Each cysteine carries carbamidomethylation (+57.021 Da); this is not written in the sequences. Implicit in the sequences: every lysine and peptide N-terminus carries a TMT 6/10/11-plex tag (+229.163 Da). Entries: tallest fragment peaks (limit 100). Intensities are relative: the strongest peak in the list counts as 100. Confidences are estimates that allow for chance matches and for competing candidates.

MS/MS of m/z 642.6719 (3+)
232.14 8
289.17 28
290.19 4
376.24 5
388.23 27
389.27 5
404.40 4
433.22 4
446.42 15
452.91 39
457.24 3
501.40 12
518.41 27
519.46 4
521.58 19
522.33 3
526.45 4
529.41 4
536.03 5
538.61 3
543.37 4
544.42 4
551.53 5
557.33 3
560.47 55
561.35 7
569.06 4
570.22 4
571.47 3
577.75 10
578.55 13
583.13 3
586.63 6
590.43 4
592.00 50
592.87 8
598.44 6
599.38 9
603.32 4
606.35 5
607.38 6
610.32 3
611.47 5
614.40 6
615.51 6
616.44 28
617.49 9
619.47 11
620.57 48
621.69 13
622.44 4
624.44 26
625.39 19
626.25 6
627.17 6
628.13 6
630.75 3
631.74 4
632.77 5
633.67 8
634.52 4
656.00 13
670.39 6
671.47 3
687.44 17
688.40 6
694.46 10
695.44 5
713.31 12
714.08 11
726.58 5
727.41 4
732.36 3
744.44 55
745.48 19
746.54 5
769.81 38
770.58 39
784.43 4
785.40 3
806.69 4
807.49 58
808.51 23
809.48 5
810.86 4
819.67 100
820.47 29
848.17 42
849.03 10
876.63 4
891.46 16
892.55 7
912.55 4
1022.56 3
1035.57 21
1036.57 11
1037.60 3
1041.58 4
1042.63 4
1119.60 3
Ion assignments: 232.14 (y2), 289.17 (y3), 388.23 (y4), 389.27 (y4 isotope), 446.42 (y9 2+), 452.91 (b6 2+), 501.40 (y5), 518.41 (b7 2+), 560.47 (y11 2+), 592.00 (b8 2+), 599.38 (y6-NH3), 616.44 (y6), 617.49 (y6 isotope), 620.57 (b9 2+), 656.00 (b10 2+), 670.39 (y7-NH3), 671.47 (y7-NH3 isotope), 687.44 (y7), 688.40 (y7 isotope), 694.46 (b4), 695.44 (b4 isotope), 713.31 (b11 2+), 744.44 (y8), 745.48 (y8 isotope), 769.81 (b12 2+), 807.49 (b5), 808.51 (b5 isotope), 819.67 (b13 2+), 848.17 (b14 2+), 891.46 (y9), 892.55 (y9 isotope), 1022.56 (y10), 1035.57 (b7), 1036.57 (b7 isotope), 1119.60 (y11)
Ranking: {"TTFDLPMFGADLVGGR": 0.99}
Molecular formula: C84[13C]4H137N20[15N]O25S | Precursor error: +1.0 ppm | Share of listed intensity explained: 65% | Bonds covered: 11 of 15 | Precursor neutral mass: 1924.994 Da | Order not shown by the fragments: T1-D4, G15-R16

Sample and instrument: The sample material stems from Synechococcus elongatus PCC 7942 = FACHB-805. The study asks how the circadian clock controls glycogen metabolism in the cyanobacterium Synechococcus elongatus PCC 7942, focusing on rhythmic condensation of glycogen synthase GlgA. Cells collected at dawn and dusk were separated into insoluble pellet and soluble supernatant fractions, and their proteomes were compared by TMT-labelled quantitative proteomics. Sample details: strain: PCC 7942; time: dawn; extract: insoluble pellet fraction. Peptides were produced with trypsin as the protease. Fragmentation by CID; spectra measured on Orbitrap Fusion Lumos. The fragment scans are low resolution (about ±0.5 m/z).